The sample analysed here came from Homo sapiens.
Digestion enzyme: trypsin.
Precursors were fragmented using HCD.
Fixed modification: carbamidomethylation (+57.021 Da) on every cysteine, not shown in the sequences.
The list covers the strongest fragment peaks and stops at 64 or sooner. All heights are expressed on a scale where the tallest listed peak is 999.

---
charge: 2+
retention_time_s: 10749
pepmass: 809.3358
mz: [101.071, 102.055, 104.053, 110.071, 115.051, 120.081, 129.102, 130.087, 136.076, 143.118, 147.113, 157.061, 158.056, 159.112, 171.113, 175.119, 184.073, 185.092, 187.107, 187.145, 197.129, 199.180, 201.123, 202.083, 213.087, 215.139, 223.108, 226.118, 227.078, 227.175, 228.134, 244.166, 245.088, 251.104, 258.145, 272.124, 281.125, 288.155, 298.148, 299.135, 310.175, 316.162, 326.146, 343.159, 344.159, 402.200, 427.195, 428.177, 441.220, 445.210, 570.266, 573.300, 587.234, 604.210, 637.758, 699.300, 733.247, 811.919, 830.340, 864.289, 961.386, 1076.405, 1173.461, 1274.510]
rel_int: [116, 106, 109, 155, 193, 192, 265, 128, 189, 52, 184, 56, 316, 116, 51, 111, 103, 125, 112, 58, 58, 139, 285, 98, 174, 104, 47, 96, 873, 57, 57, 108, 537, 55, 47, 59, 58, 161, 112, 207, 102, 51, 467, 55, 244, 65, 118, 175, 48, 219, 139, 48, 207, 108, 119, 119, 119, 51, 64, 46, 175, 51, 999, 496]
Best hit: (carb)-NSVTPDMMEEMYK
Confidence in the match: 99%
Molecular formula: C66H104N16O25S3 | Monoisotopic mass: 1616.6521 Da | Mass error: +3.1 ppm | Backbone bonds with an ion: 12 of 12 | Neutral mass: 1616.657 Da | Order taken from the database: none
What each peak is:
  1173.461 y9
  227.078 b2-H2O
  245.088 b2
  1274.510 y10
  326.146 b3-H2O
  158.056 b1
  201.123 internal VT
  129.102 y1-H2O
  344.159 b3
  445.210 b4
  587.234 y9 2+
  136.076 Imm-Y
  147.113 y1
  961.386 y7
  428.177 b4-NH3
  213.087 internal PD
  288.155 internal SVT
  570.266 y4
  130.087 y1-NH3
  185.092 internal PD-CO
  637.758 y10 2+
  699.300 y5
  427.195 b4-H2O
  159.112 internal SV-CO
  187.107 internal SV
  104.053 Imm-M
  604.210 internal PDMME
  102.055 Imm-E
  310.175 y2
  830.340 y6
  316.162 a3
  1076.405 y8
  441.220 y3